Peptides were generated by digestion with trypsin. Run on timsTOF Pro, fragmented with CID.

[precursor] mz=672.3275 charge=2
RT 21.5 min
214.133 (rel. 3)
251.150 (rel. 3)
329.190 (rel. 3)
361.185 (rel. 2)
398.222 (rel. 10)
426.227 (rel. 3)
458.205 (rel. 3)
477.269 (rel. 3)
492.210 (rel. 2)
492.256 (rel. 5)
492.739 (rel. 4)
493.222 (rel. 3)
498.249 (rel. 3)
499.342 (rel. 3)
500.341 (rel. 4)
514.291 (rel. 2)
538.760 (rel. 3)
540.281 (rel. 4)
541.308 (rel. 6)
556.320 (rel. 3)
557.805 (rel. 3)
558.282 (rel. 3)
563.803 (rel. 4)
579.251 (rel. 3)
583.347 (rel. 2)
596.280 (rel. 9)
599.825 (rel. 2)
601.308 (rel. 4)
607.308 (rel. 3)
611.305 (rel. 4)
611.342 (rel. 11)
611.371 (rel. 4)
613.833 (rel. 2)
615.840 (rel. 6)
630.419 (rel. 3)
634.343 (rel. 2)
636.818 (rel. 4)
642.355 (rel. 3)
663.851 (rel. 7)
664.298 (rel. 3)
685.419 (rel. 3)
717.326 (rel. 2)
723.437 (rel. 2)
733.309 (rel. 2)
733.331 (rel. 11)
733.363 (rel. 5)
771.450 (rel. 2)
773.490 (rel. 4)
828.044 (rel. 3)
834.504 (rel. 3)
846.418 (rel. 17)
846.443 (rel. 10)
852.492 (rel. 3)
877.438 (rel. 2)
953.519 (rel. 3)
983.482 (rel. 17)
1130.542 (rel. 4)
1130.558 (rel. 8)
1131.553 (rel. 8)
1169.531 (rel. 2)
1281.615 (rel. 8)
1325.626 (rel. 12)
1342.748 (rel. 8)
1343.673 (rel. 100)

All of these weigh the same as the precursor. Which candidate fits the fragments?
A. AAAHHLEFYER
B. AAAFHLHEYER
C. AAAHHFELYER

AAAFHLHEYER (B).

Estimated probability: 99%
Interpreted peaks:
596.28,y4+
733.33,y5+ +H
846.42,y6+ +L
983.48,y7+ +H
1130.54,y8+ +F
636.82,y10++ +AA
361.19,b4+
498.25,b5+ +H
611.34,b6+ +L
877.44,b8+ +HE
1169.53,b10+ +YE
579.25,y4-NH3+